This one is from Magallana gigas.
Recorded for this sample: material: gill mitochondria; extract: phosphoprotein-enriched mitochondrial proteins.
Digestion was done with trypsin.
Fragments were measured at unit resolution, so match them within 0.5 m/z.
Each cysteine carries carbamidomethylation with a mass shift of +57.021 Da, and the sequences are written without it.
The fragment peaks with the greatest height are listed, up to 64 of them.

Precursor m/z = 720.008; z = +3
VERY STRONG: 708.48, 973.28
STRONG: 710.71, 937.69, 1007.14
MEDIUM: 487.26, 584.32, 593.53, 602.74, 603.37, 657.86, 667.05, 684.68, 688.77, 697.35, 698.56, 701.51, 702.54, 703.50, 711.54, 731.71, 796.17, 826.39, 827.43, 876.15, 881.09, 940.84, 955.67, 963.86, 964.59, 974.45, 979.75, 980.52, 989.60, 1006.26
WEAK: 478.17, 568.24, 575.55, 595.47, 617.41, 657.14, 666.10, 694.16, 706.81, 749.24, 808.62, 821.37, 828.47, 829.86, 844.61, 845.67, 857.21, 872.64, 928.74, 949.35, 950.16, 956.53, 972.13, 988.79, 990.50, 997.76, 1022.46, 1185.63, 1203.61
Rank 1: VNALSKDVQTEFEECFNK
Confidence in the match: near certain, 99%
Modifications: only the fixed ones | Matched intensity: 35% | Cleavages seen: 9 of 17 | Measured neutral mass: 2157.002 Da | Order not fixed by the main ion series: V1-A3, S5-Q9, T10-E11, N17-K18
Fragment annotation: y4 568.24, y5 697.35, y6 826.39, y9 1203.61, y14++ 881.09, y15++ 937.69, b9 955.67, b11 1185.63, b12++ 667.05, b13++ 731.71, b14++ 796.17, b15++ 876.15, b16++ 949.35, y11-H2O++ 706.81, b6-H2O 595.47, b11++ or y9-H2O++ 593.53, y16++ or y7 973.28, b9 isotope 956.53